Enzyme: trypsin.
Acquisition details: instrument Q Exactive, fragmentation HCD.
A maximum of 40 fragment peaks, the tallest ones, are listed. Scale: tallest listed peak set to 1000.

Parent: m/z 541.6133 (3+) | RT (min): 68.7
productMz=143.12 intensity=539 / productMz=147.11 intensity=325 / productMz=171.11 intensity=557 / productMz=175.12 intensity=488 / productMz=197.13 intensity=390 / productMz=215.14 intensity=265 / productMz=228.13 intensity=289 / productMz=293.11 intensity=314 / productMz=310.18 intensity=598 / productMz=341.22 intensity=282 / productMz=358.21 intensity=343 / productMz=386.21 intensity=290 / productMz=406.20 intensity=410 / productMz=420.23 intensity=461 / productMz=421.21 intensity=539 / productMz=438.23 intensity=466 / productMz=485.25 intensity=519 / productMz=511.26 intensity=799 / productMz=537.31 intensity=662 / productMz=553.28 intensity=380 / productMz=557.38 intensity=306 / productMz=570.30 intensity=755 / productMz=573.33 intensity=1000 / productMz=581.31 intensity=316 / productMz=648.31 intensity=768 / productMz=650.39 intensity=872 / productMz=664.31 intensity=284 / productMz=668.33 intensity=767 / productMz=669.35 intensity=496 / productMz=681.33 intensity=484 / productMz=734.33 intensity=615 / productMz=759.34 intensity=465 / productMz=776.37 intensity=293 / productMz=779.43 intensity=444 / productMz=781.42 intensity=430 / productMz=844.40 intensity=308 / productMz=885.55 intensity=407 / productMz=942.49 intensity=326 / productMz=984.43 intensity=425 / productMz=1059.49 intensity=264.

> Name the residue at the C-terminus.
Lysine, i.e. K.

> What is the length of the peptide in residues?
12 amino acid residues.

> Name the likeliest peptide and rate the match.
KYNFQYELVQYK [99%]

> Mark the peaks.
  147.11 y1
  310.18 y2
  438.23 y3
  537.31 y4
  650.39 y5
  779.43 y6
  942.49 y7
  406.20 b3
  553.28 b4
  681.33 b5
  844.40 b6
  420.23 y3-H2O
  421.21 y3-NH3
  664.31 b5-NH3
  648.31 b10-H2O^2
  341.22 int(LVQ)

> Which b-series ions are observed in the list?
b3, b4, b5 and b6.